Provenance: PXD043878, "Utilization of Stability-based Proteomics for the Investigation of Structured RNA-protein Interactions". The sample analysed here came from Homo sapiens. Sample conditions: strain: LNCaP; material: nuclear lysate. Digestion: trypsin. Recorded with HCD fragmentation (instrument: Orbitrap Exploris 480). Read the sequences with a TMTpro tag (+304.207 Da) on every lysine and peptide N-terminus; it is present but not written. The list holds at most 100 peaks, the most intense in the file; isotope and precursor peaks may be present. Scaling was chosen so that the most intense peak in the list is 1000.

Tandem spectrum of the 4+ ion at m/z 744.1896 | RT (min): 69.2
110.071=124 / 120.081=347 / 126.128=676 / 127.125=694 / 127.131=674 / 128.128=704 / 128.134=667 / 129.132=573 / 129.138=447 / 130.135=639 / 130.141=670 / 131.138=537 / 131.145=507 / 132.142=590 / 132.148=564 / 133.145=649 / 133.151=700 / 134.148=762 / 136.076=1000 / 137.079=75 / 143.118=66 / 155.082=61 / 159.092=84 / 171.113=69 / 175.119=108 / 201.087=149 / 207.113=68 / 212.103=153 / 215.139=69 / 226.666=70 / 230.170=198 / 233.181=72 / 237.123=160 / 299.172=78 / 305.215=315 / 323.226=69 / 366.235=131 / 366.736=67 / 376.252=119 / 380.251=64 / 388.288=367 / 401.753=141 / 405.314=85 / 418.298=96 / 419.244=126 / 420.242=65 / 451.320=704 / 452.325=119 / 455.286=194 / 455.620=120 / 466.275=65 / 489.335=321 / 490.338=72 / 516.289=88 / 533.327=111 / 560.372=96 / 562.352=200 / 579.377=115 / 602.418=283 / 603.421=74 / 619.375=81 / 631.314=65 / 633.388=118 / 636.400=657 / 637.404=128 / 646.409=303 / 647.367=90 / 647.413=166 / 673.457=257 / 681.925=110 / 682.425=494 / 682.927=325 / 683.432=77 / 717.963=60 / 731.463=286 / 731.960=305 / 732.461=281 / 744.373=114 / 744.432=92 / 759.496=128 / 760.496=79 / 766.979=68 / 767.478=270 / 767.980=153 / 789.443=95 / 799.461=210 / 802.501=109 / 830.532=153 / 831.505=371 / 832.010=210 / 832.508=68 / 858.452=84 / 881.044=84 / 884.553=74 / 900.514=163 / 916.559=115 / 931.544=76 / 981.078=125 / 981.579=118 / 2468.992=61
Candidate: ALIEAEKVAQVAEITYGQK
Reliability: almost certain, 99%
Close rivals: nothing close
Mods: only the fixed ones | Chemical formula: C116[13C]21H228N26[15N]6O39 | Monoisotopic mass: 2972.7368 Da | Precursor mass error: -2.5 ppm | Explained intensity: 78% | Protein match: Erlin-2 (ERLIN2, O94905) | Organism: Homo sapiens | Residues the ladder does not order: none
Fragment assignments:
y1 +K: 451.320
y2 +Q: 579.377
y3 +G: 636.400
y4 +Y: 799.461
y5 +T: 900.514
b1 +A: 376.252
b2 +L: 489.335
b3 +I: 602.418
b4 +E: 731.463
b5 +A: 802.501
b6 +E: 931.544
b7^2+ +K: 682.425
b8^2+ +V: 731.960
b9^2+ +A: 767.478
b10^2+ +Q: 831.505
b11^2+ +V: 881.044
b12^2+ +A: 916.559
b13^2+ +E: 981.078
y2-NH3: 562.352
y3-NH3: 619.375
int(VA-CO): 143.118
int(VA): 171.113
int(EA): 201.087
int(IT): 215.139
int(VAQ): 299.172
int(AEK): 633.388
int(AEKV): 732.461
imm. Y: 136.076
whole tag: 305.215
reporter: 126.128
reporter: 127.125
reporter: 127.131
reporter: 128.128
reporter: 128.134
reporter: 129.132
reporter: 129.138
reporter: 130.135
reporter: 130.141
reporter: 131.138
reporter: 131.145
reporter: 132.142
reporter: 132.148
reporter: 133.145
reporter: 133.151
reporter: 134.148
imm. Y iso1: 137.079
y1 iso1: 452.325
b2 iso1: 490.338
b3 iso1: 603.421
y3 iso1: 637.404
b7^2+ iso1: 682.927
b7^2+ iso2: 683.432
b9^2+ iso1: 767.980
b10^2+ iso1: 832.010
b10^2+ iso2: 832.508
b13^2+ iso1: 981.579